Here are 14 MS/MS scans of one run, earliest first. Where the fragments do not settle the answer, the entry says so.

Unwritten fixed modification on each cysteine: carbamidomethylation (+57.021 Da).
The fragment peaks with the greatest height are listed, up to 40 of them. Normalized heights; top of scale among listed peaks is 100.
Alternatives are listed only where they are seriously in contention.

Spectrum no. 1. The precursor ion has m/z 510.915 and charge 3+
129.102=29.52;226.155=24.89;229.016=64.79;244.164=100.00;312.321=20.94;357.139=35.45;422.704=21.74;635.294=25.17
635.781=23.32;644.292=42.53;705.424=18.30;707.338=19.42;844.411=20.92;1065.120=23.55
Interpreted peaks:
- 129.102: y1-H2O
- 226.155: y2-H2O
- 244.164: y2
- 357.139: PSGD internal
- 422.704: b7²⁺
- 635.294: b12-H2O²⁺
- 635.781: b12-NH3²⁺
- 644.292: b12²⁺
- 707.338: b6
- 844.411: b7
Best candidate: RSQSFTHSPSGDPK
Chance of being right: 0.60

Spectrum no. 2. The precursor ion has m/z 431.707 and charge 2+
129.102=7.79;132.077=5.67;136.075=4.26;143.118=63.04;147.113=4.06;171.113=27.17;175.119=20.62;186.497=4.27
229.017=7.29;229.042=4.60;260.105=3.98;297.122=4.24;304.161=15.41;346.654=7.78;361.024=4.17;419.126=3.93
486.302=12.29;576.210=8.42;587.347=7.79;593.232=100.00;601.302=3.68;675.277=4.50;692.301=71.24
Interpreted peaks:
- 143.118: a2
- 171.113: b2
- 175.119: y1
- 260.105: VC internal
- 297.122: y4²⁺
- 304.161: y2
- 346.654: y5²⁺
- 576.210: y4-NH3
- 593.232: y4
- 675.277: y5-NH3
- 692.301: y5
Best candidate: GLVCEER
Chance of being right: 0.90
Bond coverage: 4 of 6
Residues the ladder does not order: G1-L2, C4-E5

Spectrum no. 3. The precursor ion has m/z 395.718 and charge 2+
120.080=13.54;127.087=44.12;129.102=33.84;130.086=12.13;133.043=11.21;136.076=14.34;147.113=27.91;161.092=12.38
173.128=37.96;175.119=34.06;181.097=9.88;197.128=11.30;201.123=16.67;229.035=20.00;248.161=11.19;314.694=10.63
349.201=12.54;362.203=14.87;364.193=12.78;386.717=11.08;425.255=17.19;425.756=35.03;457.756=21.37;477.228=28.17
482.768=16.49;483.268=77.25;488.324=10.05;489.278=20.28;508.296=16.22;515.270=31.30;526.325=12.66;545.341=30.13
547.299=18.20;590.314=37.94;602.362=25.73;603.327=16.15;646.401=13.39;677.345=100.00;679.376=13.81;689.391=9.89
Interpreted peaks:
- 129.102: y1-H2O
- 130.086: y1-NH3
- 147.113: y1
- 173.128: a2
- 201.123: b2
- 248.161: y2
- 362.203: y3
- 386.717: precursor-H2O²⁺
- 477.228: y4
- 590.314: y5
- 677.345: y6
Best candidate: LSLDNTK
Chance of being right: 0.99
Bond coverage: 6 of 6
Residues the ladder does not order: none

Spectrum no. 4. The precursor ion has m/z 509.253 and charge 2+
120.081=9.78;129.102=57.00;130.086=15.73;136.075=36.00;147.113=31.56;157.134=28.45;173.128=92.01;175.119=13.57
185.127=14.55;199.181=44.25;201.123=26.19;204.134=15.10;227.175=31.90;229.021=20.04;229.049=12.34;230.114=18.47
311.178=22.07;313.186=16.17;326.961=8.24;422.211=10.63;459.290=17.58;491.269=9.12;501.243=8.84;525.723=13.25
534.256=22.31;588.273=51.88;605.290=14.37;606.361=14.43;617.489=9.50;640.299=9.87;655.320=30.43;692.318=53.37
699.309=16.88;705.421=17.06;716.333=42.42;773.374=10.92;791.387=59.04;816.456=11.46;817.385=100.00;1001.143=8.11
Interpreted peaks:
- 136.075: Y immonium
- 173.128: a2
- 175.119: y1
- 201.123: b2
- 501.243: y3
- 588.273: y4
- 699.309: y5-NH3
- 716.333: y5
- 817.385: y6
Best candidate: SITQSYYR
Chance of being right: 0.99
Bond coverage: 5 of 7
Residues the ladder does not order: S1-I2

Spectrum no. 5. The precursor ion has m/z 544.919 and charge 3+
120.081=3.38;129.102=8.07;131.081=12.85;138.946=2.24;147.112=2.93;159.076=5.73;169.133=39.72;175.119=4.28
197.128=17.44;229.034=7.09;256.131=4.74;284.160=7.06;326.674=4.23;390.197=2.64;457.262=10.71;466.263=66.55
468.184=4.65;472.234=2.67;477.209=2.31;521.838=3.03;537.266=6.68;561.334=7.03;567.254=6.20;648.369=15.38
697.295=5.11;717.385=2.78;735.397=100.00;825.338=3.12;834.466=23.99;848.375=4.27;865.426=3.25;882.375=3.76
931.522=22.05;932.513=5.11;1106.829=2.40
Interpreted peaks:
- 120.081: F immonium
- 129.102: y1-H2O
- 147.112: y1
- 390.197: y3
- 468.184: b4
- 477.209: y9²⁺
- 537.266: y4
- 567.254: b5
- 697.295: y5
- 882.375: y8
Best candidate: SNEHVLAGGACFNEK
Chance of being right: 0.90
Bond coverage: 8 of 14
Residues the ladder does not order: S1-H4, G8-A10, N13-E14

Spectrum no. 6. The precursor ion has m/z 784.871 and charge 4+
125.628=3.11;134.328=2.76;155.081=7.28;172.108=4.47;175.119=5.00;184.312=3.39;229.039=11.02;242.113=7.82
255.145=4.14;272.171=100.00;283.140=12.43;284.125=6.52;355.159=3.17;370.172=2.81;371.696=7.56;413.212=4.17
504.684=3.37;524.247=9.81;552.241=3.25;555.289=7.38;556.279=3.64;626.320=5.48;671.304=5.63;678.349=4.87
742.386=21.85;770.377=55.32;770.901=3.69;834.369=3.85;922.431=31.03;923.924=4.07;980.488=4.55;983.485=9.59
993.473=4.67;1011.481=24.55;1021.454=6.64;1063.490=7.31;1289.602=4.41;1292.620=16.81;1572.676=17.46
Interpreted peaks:
- 155.081: GP internal
- 175.119: y1
- 242.113: PGS internal
- 255.145: y2-NH3
- 272.171: y2
- 283.140: PGQ internal
- 284.125: PAD internal
- 355.159: QPE internal
- 370.172: y3-NH3
- 524.247: PGSPGQ internal
- 552.241: PETSH internal
- 555.289: y5
- 626.320: y6
- 671.304: b7
- 742.386: a8
- 770.377: b8
- 922.431: y18²⁺
- 980.488: y10
- 983.485: a11
- 993.473: b11-H2O
- 1011.481: b11
- 1063.490: y21²⁺
- 1292.620: y13
Best candidate: STDRGPGVPGSPGQPETSHPSQGPAEAPADPR
Chance of being right: 0.90
Bond coverage: 10 of 31
Residues the ladder does not order: S1-G7, P9-S11, P12-Q14, P15-H19, P20-Q22, G23-E26, P28-D30

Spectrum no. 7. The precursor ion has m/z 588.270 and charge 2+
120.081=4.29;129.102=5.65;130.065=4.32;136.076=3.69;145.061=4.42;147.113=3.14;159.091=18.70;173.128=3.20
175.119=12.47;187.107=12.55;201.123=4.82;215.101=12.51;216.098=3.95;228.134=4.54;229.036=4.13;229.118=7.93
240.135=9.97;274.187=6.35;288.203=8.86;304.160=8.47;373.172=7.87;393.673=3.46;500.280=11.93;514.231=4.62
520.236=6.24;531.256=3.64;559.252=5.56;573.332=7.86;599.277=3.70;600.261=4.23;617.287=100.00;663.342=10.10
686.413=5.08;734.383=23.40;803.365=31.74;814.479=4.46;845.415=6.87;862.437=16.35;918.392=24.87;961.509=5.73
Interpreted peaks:
- 145.061: b2
- 159.091: W immonium
- 173.128: SL-CO internal
- 175.119: y1
- 201.123: SL internal
- 229.118: LD internal
- 240.135: b3-H2O
- 304.160: y2
- 373.172: b4
- 393.673: y6-NH3²⁺
- 520.236: y4
- 531.256: a5
- 559.252: b5
- 599.277: y5-H2O
- 600.261: y5-NH3
- 617.287: y5
- 803.365: y6
- 918.392: y7
Best candidate: GSLDWPSEER
Chance of being right: 0.99
Bond coverage: 7 of 9
Residues the ladder does not order: G1-S2, S7-E8
Further peaks fit a co-eluting peptide: DVVQAYPEVR (2+), giving b2 215.101, y2 274.187, y4 500.280, y5 663.342, y6 734.383, y7 862.437, y8 961.509

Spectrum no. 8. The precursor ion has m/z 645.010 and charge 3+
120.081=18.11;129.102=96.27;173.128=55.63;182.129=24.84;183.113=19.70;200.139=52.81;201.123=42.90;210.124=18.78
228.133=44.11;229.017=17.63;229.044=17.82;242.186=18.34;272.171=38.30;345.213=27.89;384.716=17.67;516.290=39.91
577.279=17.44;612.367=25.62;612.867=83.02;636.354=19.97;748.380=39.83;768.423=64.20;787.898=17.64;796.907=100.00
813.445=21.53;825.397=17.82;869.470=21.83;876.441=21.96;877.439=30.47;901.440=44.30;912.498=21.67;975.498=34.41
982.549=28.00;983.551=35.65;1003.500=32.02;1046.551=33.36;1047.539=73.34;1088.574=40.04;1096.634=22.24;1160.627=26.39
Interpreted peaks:
- 120.081: F immonium
- 129.102: y1-H2O
- 200.139: a2
- 210.124: b2-H2O
- 228.133: b2
- 345.213: y3
- 384.716: y7²⁺
- 748.380: y14²⁺
- 768.423: y7
- 787.898: y15-H2O²⁺
- 796.907: y15²⁺
- 869.470: y8
- 1046.551: b10-H2O
Best candidate: QVLPPGTSHFTPPQTPTK
Chance of being right: 0.90
Bond coverage: 6 of 17
Residues the ladder does not order: Q1-V2, P5-F10, P12-T15, P16-K18

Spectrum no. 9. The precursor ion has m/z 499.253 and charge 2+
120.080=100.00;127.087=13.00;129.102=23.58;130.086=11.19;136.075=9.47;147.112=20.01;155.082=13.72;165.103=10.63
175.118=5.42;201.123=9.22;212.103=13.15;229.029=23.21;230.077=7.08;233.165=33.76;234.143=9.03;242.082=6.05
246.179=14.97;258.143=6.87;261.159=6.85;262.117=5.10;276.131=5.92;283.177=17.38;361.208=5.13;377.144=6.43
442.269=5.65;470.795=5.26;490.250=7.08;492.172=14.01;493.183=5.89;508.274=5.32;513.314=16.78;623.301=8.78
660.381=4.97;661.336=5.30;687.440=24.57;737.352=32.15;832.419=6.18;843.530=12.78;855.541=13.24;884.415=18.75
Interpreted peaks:
- 120.080: F immonium
- 129.102: y1-H2O
- 130.086: y1-NH3
- 147.112: y1
- 230.077: ND internal
- 233.165: a2
- 246.179: y2
- 261.159: b2
- 262.117: FN internal
- 361.208: y3
- 377.144: FND internal
- 490.250: precursor-H2O²⁺
- 492.172: NDFD internal
- 508.274: y4
- 623.301: y5
- 737.352: y6
- 884.415: y7
Best candidate: LFNDFDVK
Chance of being right: 0.99
Bond coverage: 7 of 7
Residues the ladder does not order: none

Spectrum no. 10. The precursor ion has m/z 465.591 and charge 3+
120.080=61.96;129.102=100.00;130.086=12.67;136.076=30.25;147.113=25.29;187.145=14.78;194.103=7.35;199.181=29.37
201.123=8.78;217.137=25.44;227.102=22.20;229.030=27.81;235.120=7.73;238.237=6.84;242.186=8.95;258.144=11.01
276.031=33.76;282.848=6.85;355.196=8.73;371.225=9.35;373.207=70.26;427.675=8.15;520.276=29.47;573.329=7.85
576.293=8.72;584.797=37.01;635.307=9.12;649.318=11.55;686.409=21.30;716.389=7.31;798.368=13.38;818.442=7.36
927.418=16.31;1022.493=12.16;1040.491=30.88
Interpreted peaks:
- 120.080: F immonium
- 129.102: y1-H2O
- 130.086: y1-NH3
- 136.076: Y immonium
- 147.113: y1
- 199.181: a2
- 227.102: PE internal
- 242.186: IK internal
- 258.144: y2-H2O
- 355.196: y3-H2O
- 373.207: y3
- 520.276: y4
- 584.797: y9²⁺
- 635.307: y5
- 798.368: y6
- 1040.491: y8
Best candidate: IIKLEYDFPEK
Chance of being right: 0.99
Bond coverage: 7 of 10
Residues the ladder does not order: L4-E5, P9-E10

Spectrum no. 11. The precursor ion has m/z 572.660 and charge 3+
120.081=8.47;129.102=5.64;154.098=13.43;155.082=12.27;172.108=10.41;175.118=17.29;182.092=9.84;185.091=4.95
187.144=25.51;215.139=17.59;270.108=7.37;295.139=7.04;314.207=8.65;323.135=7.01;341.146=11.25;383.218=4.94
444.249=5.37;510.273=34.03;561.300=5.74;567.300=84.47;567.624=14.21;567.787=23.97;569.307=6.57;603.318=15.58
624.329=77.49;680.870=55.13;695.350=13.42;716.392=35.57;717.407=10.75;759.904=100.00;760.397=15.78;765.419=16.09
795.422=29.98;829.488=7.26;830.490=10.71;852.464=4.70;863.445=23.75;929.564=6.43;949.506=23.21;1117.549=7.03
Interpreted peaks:
- 129.102: y1-H2O
- 187.144: a2
- 215.139: b2
- 383.218: y7²⁺
- 444.249: b4
- 569.307: y5
- 765.419: y7
- 852.464: y8
- 949.506: y9
Best candidate: TLQTPLLPSPVADHVK
Chance of being right: 0.90
Bond coverage: 6 of 15
Residues the ladder does not order: T1-L2, Q3-T4, P5-L7, P10-V11, A12-K16

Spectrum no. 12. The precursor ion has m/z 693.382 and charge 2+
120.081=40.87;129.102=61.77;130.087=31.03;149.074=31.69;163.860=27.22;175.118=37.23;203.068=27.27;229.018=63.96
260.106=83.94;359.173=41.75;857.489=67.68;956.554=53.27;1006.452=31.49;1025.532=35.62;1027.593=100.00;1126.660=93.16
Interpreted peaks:
- 175.118: y1
- 260.106: b2
- 359.173: b3
- 857.489: y8
- 956.554: y9
- 1027.593: y10
- 1126.660: y11
Best candidate: MQVAVQAAEGLLR
Chance of being right: 0.90
Bond coverage: 5 of 12
Residues the ladder does not order: M1-Q2, Q6-L12

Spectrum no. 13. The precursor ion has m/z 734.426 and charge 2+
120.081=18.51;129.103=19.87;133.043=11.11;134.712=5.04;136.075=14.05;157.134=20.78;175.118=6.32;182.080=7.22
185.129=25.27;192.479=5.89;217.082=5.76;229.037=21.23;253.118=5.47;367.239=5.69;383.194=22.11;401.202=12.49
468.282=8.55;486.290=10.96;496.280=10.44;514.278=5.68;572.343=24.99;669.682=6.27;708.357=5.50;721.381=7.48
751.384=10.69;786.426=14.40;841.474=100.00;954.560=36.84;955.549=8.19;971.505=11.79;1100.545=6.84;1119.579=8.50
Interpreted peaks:
- 129.103: y1-H2O
- 157.134: a2
- 185.129: b2
- 217.082: ES internal
- 383.194: b4-H2O
- 401.202: b4
- 486.290: a5
- 496.280: b5-H2O
- 514.278: b5
- 572.343: y6
- 841.474: y9
- 954.560: y10
Best candidate: ALESILPTAPSAGLK
Chance of being right: 0.90
Bond coverage: 5 of 14
Residues the ladder does not order: A1-L2, E3-S4, P7-A9, P10-K15

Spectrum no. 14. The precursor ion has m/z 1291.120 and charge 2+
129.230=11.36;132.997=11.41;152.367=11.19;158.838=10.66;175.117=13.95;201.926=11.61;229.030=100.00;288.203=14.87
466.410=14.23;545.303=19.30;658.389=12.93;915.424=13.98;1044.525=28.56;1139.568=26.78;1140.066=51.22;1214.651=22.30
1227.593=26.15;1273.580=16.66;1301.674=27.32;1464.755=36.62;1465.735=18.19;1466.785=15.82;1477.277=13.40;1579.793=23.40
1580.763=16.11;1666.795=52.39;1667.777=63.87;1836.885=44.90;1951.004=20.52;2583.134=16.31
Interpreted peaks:
- 175.117: y1
- 288.203: y2
- 545.303: y4
- 658.389: y5
- 915.424: b10
- 1044.525: y8
- 1139.568: y21²⁺
- 1140.066: y21²⁺ 13C
- 1214.651: y10
- 1301.674: y11
- 1464.755: y12
- 1666.795: y14
- 1836.885: y16
Best candidate: SSEPSGSLGLSDYSGLQEELQELR
Chance of being right: 0.90
Bond coverage: 11 of 23
Residues the ladder does not order: S1-E3, P4-L8, G9-L10, S11-D12, G15-L16, Q17-E19, Q21-E22

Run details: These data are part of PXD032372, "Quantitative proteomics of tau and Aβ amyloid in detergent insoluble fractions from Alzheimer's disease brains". Sample organism: Homo sapiens. 1% sarkosyl extraction of frontal cortex, 100,000g pellet, trypsin or Lys-N digestion, stable isotope labelled standards, label-free LC-MS/MS on Orbitrap. Recorded for this sample: material: frontal cortex; clinical group: Alzheimer's disease. Protein cleavage by trypsin. Precursors were fragmented using HCD; instrument: Orbitrap Eclipse.